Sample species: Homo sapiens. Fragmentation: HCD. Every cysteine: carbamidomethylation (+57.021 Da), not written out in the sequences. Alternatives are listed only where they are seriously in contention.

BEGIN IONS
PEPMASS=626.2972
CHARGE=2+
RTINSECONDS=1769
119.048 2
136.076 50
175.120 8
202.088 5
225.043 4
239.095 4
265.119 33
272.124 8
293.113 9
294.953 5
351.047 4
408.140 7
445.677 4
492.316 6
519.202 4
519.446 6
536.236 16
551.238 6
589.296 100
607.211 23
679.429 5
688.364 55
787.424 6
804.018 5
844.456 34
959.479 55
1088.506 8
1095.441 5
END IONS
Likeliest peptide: YEDGVVPTTDR [high, 99%]
Chemical formula: C53H82N14O21 | Explained intensity: 78% | Cleavages seen: 7 of 10 | Protein match: T-cell antigen CD7 (CD7, P09564) | Location: 72-82 | Species: Homo sapiens | Precursor neutral mass: 1250.580 Da | Order not fixed by the main ion series: P7-D10
Peak labels: imm. Y = 136.076, y1 = 175.120, a2 = 265.119, DGV internal = 272.124, b2 = 293.113, b3 = 408.140, y5 = 589.296, y6 = 688.364, y7 = 787.424, y8 = 844.456, y9 = 959.479, y10 = 1088.506